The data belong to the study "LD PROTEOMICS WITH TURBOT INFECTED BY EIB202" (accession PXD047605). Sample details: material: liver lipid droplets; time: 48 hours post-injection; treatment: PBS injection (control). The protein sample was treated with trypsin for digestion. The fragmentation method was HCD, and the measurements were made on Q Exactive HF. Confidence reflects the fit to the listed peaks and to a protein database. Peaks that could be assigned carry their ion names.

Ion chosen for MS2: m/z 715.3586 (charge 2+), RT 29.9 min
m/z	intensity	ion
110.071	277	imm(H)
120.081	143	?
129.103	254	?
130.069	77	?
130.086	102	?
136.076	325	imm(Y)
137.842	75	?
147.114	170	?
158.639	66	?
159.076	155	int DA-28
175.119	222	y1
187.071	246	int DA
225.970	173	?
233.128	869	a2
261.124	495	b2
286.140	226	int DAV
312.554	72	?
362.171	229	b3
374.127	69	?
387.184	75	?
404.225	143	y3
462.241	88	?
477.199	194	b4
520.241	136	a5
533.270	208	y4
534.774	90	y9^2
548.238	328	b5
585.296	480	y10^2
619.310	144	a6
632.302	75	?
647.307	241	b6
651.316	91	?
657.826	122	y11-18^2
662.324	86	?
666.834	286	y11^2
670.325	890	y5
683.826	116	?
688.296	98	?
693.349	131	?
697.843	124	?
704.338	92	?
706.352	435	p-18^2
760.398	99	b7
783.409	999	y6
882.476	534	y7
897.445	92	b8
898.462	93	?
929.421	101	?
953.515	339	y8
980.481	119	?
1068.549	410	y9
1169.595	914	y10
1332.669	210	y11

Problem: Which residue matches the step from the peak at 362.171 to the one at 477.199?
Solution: Delta = 115.028; match: aspartate (D) (residue mass 115.027).

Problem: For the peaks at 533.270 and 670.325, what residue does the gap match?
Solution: Peak-to-peak difference 137.055; matches histidine (H), residue mass 137.059.

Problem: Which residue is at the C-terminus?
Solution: Arginine, symbol R.

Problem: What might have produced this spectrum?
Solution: {"PYTDAVIHETQR": "confident"}

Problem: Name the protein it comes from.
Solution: Cyclin-F (F2P81_014998, A0A6A4SKM2), residues 2674 to 2685 (other genes whose proteins hold it: 5).

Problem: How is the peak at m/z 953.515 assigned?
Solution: The ion y8 accounts for m/z 953.515: the last 8 residues (AVIHETQR), charge 1+.

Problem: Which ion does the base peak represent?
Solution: The peak at m/z 783.409 comes from y6, that is, the last 6 residues (IHETQR), charge 1+.

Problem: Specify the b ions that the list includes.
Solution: b2, b3, b4, b5, b6, b7 and b8.